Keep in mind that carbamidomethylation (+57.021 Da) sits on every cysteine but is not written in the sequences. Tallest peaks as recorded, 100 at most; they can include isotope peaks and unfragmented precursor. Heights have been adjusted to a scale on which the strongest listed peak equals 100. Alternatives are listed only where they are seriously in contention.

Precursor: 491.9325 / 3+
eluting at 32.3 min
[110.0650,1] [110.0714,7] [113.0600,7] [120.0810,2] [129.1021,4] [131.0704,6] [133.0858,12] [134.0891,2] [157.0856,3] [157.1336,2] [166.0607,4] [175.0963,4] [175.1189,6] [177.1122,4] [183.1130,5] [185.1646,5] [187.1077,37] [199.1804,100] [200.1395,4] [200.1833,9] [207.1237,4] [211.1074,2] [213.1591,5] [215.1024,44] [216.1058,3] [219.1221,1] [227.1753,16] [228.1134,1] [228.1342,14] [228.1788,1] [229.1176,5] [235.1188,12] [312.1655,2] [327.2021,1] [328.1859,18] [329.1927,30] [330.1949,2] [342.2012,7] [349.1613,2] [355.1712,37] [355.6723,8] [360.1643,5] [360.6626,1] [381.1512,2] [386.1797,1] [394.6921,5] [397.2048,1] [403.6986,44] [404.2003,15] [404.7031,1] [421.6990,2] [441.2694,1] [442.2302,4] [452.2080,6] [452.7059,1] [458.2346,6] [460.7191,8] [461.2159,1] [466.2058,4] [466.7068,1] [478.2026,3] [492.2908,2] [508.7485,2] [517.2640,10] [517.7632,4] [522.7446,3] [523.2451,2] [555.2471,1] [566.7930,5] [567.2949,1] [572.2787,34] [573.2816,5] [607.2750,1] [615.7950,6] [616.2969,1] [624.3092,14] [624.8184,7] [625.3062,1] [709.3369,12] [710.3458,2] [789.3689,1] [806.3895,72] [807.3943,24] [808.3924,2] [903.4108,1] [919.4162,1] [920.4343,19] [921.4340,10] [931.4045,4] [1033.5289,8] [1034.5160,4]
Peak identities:
* 175.1189 = y(1) +R
* 329.1927 = y(3) +PG
* 458.2346 = y(4) +E
* 572.2787 = y(5) +N
* 709.3369 = y(6) +H
* 355.1712 = y(6)++
* 806.3895 = y(7) +P
* 403.6986 = y(7)++
* 920.4343 = y(8) +N
* 460.7191 = y(8)++
* 517.2640 = y(9)++ +L
* 566.7930 = y(10)++ +V
* 624.3092 = y(11)++ +D
* 227.1753 = b(2) +LI
* 342.2012 = b(3) +D
* 441.2694 = b(4) +V
* 312.1655 = y(3)-NH3
* 555.2471 = y(5)-NH3
* 789.3689 = y(7)-NH3
* 394.6921 = y(7)-H2O++
* 903.4108 = y(8)-NH3
* 452.2080 = y(8)-NH3++
* 508.7485 = y(9)-NH3++
* 615.7950 = y(11)-NH3++
* 199.1804 = a(2)
* 185.1646 = internal VL-CO
* 187.1077 = internal DV-CO
* 200.1395 = internal LN-CO
* 207.1237 = internal PH-CO
* 213.1591 = internal VL
* 215.1024 = internal DV
* 228.1342 = internal LN
* 229.1176 = internal ID
* 235.1188 = internal PH
* 327.2021 = internal VLN
* 328.1859 = internal IDV
* 349.1613 = internal NPH
* 381.1512 = internal HNE
* 442.2302 = internal DVLN
* 478.2026 = internal PHNE
* 110.0714 = H immonium
* 200.1833 = a(2) 13C
* 216.1058 = internal DV 13C
* 228.1788 = b(2) 13C
* 330.1949 = y(3) 13C
* 355.6723 = y(6)++ 13C
* 404.2003 = y(7)++ 13C
* 404.7031 = y(7)++ 13C2
* 452.7059 = y(8)-NH3++ 13C
* 517.7632 = y(9)++ 13C
* 567.2949 = y(10)++ 13C
* 573.2816 = y(5) 13C
* 616.2969 = y(11)-NH3++ 13C
* 710.3458 = y(6) 13C
* 807.3943 = y(7) 13C
* 808.3924 = y(7) 13C2
* 921.4340 = y(8) 13C
Possible sequences:
1. LIDVLNPHNEPGR | high
Mods: none
Elemental formula: C64H104N20O20
Mass error: +1.4 ppm
Explained intensity: 86%
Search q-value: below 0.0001
Source protein: Phospho-2-dehydro-3-deoxyheptonate aldolase (CCNA_02385, A0A0H3CBY3)
Neutral mass: 1472.776 Da
Stretches of unproven order: P11-G12

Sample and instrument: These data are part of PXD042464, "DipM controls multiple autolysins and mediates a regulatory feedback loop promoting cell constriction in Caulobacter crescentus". The sample was prepared from Caulobacter vibrioides. Experimental condition: strain: NA1000 derivative; material: cells; extract: anti-FLAG co-immunoprecipitation after formaldehyde crosslinking. Enzyme: trypsin. Mass spectrometer: Q Exactive Plus. Fragmentation method: HCD.